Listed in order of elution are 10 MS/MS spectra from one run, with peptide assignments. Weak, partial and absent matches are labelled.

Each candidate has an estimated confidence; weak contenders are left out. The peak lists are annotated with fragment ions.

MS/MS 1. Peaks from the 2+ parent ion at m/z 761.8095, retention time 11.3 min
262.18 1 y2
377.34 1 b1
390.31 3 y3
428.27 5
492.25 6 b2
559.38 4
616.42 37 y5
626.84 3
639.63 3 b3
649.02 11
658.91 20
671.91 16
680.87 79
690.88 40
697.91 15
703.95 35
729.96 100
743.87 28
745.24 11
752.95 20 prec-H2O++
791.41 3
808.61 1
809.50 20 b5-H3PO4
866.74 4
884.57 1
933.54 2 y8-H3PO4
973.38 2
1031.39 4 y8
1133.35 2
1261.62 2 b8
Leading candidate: [TMT6plex]-M[Oxidation]DM[Oxidation]TS[Phospho]PEQSR (confidence 0.95)
Mass error: +0.1 ppm

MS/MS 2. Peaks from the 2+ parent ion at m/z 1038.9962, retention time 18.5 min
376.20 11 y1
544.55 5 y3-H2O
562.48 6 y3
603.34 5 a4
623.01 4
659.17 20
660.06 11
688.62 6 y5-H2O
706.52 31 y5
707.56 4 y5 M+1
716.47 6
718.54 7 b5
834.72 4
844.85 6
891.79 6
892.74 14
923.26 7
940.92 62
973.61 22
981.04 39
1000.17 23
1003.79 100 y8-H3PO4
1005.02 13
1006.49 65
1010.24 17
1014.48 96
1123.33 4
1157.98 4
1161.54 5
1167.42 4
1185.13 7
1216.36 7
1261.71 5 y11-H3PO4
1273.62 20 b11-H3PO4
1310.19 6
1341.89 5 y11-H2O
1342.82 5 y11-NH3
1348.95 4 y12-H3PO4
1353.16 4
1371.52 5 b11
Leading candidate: [TMT6plex]-TGNESGSNLS[Phospho]DSGSVK[TMT6plex] (confidence 0.55); alternatively [TMT6plex]-TGNESGS[Phospho]NLSDSGSVK[TMT6plex] (confidence 0.30); alternatively something else (confidence 0.15)
Positional isomers that this scan does not fully resolve.

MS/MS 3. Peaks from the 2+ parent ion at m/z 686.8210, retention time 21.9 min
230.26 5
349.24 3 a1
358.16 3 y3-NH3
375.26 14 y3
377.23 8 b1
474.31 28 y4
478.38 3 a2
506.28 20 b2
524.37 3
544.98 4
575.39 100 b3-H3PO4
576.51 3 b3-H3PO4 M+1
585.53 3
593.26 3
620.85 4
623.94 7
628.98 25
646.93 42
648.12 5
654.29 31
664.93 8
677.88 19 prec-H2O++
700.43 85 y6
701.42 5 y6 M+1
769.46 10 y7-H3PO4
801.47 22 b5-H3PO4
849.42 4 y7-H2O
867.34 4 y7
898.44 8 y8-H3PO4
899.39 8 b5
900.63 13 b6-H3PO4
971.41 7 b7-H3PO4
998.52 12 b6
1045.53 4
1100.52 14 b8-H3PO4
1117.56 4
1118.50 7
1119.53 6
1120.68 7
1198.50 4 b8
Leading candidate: [TMT6plex]-FES[Phospho]PEVAER (confidence 0.99)
Mass error: -0.0 ppm

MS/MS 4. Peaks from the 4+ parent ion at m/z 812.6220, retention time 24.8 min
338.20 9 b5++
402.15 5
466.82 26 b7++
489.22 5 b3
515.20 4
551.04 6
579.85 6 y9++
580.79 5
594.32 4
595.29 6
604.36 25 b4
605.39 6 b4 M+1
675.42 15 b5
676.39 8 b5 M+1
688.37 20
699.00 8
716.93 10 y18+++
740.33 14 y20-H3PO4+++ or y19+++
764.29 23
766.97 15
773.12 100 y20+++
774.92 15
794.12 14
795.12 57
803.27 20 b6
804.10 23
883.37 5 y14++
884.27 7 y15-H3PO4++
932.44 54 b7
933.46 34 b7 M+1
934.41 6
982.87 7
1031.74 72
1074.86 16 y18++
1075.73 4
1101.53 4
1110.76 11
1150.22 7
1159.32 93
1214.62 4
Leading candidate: [TMT6plex]-TSADAQEPASPVVSPQQS[Phospho]PPTS[Phospho]PHTWR (confidence 0.35); alternatively [TMT6plex]-TSADAQEPASPVVS[Phospho]PQQSPPTS[Phospho]PHTWR (confidence 0.35); alternatively something else (confidence 0.30)
Positional isomers that this scan does not fully resolve.

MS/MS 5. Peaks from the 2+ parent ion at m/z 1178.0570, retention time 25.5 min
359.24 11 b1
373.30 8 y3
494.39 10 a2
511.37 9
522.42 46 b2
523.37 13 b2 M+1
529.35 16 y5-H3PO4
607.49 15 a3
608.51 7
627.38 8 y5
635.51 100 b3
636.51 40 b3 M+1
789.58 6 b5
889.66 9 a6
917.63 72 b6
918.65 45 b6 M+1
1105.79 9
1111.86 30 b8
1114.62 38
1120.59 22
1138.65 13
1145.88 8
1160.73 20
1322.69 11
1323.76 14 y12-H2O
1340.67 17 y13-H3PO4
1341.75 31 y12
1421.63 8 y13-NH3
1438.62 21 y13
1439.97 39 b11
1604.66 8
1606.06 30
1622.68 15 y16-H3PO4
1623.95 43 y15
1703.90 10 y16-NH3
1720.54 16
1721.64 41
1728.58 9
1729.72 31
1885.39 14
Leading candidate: [TMT6plex]-EYIPGQPPLSQSSDSS[Phospho]PTR (confidence 0.80); alternatively [TMT6plex]-EYIPGQPPLSQSSDS[Phospho]SPTR (confidence 0.15)
Positional isomers that this scan does not fully resolve.

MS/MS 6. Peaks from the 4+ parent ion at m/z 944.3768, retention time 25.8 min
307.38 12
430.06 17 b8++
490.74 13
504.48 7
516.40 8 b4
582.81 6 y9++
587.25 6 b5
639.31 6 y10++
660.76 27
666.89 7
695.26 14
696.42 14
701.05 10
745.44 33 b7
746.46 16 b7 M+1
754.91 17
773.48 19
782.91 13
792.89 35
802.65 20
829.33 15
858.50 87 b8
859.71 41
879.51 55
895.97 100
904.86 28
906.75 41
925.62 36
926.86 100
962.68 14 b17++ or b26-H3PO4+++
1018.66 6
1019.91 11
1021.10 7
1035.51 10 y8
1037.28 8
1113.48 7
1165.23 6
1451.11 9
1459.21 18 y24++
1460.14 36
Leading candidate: [TMT6plex]-GASAATGIPLES[Phospho]DEDSNDNDNDIENENC[Carbamidomethyl]M[Oxidation]HTN (confidence 0.45); alternatively [TMT6plex]-GASAATGIPLESDEDS[Phospho]NDNDNDIENENC[Carbamidomethyl]M[Oxidation]HTN (confidence 0.40); alternatively something else (confidence 0.15)
Positional isomers that this scan does not fully resolve.

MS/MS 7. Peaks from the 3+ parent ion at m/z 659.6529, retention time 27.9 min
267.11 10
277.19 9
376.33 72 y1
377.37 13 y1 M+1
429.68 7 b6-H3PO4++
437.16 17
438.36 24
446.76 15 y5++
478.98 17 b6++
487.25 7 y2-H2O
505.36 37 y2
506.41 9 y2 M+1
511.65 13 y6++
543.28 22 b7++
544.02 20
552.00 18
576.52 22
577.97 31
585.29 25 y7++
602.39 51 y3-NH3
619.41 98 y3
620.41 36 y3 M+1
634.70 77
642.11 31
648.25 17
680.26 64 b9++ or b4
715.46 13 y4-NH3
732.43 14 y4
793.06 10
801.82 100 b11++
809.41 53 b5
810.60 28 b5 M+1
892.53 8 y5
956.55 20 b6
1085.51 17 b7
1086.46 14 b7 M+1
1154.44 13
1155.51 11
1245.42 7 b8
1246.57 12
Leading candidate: [TMT6plex]-SS[Phospho]PVEFEC[Carbamidomethyl]INEK[TMT6plex] (confidence 0.85); alternatively [TMT6plex]-S[Phospho]SPVEFEC[Carbamidomethyl]INEK[TMT6plex] (confidence 0.10)
Positional isomers that this scan does not fully resolve.
Mass error: +0.0 ppm

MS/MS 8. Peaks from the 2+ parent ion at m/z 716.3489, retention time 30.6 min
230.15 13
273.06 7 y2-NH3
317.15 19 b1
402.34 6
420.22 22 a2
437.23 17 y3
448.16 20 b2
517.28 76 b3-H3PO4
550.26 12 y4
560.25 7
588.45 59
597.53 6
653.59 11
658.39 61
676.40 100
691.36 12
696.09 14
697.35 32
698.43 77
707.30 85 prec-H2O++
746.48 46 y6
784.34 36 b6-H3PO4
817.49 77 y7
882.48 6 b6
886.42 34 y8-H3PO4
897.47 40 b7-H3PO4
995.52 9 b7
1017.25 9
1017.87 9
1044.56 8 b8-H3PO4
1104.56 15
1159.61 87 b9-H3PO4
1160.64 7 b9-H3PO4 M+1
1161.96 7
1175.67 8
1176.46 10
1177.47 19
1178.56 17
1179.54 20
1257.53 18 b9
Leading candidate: [TMT6plex]-SMS[Phospho]APVIFDR (confidence 0.99)
Mass error: +0.0 ppm

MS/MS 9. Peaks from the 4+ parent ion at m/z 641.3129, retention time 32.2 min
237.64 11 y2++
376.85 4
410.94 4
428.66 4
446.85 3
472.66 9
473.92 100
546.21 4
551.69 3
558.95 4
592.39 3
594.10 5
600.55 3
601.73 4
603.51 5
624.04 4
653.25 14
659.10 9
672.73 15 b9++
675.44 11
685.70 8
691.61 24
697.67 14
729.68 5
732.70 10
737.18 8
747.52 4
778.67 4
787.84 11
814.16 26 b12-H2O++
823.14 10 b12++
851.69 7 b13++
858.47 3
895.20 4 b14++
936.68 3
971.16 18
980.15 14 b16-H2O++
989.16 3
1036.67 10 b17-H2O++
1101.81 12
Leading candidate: [TMT6plex]-EELMS[Phospho]SDLEETAGSTSIPK[TMT6plex] (confidence 0.35); alternatively [TMT6plex]-EELMSS[Phospho]DLEETAGSTSIPK[TMT6plex] (confidence 0.35); alternatively [TMT6plex]-EELMSSDLEETAGSTS[Phospho]IPK[TMT6plex] (confidence 0.10); alternatively [TMT6plex]-EELMSSDLEETAGS[Phospho]TSIPK[TMT6plex] (confidence 0.05); alternatively something else (confidence 0.15)
Positional isomers that this scan does not fully resolve.

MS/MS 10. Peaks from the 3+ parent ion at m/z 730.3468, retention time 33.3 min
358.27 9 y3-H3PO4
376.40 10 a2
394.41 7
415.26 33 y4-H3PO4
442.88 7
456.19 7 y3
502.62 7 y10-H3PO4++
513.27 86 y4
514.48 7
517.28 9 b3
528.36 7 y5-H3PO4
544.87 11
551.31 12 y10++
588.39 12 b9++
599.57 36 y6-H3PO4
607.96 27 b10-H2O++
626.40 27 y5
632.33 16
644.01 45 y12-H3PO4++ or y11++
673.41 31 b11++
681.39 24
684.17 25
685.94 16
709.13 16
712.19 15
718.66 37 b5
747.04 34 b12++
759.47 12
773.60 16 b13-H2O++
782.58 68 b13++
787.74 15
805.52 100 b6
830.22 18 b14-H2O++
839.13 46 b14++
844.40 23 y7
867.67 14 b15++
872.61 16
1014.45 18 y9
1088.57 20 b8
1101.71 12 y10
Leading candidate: [TMT6plex]-SSLNSSPWSGLM[Oxidation]ALGNS[Phospho]R (confidence 0.99)
Mass error: -0.0 ppm

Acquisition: Organism of origin: Homo sapiens. Recorded for this sample: strain: ALL-5 primary acute lymphoblastic leukemia cells; material: cells (G1 phase, elutriated); health: acute lymphoblastic leukemia; medium: Iscove's Modified Dulbecco's Medium with supplements; extract: phosphopeptide enriched (TiO2 and Fe-NTA). The sample was digested using trypsin. These spectra were measured on Orbitrap Fusion Lumos. Low-resolution MS/MS; allow 0.5 m/z on fragment masses.